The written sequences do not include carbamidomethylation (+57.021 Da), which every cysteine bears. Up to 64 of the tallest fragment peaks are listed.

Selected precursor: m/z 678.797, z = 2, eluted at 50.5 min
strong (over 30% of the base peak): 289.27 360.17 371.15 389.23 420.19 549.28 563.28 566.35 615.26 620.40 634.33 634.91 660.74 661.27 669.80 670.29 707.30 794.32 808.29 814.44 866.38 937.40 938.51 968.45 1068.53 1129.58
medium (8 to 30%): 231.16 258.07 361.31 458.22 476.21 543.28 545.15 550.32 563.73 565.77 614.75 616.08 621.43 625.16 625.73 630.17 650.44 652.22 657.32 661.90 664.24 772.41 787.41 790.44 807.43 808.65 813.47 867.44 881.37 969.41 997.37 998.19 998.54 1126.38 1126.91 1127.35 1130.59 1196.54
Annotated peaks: 258.07 [b3-H2O]; 289.27 [y3]; 371.15 [b4-H2O]; 389.23 [b4]; 420.19 [y4]; 458.22 [b5-H2O]; 476.21 [b5]; 549.28 [y5]; 550.32 [y5 M+1]; 563.28 [b6]; 620.40 [y6]; 621.43 [y6 M+1]; 650.44 [b7]; 669.80 [prec-H2O++]; 707.30 [y7]; 790.44 [b9-H2O]; 794.32 [y8]; 808.29 [b9]; 881.37 [y9]; 937.40 [b10]; 938.51 [b10 M+1]; 968.45 [y10]; 969.41 [y10 M+1]; 1068.53 [b11]; 1196.54 [b12]
Best candidate: SSTISSSSAEMQAA
Conf.: 99%
Modified residues: none
Calculated monoisotopic mass: 1355.5875 Da
Explained intensity: 48%
Bond coverage: 9 of 13
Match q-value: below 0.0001
Protein match: SSD domain-containing protein (AB1Y20_022003, A0AB34JIC5)
Species: Prymnesium parvum
Neutral mass: 1355.579 Da
Stretches of unproven order: S1-I4

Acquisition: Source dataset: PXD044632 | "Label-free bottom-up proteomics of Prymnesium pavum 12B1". The sample was obtained from Prymnesium parvum. Sample conditions: strain: 12B1; material: lyophilized cell pellet; extract: tryptic peptides (urea/SDS lysate). Cleavage enzyme: trypsin. Note that the data were acquired on Orbitrap Fusion with CID fragmentation. Low-resolution MS/MS; allow 0.5 m/z on fragment masses.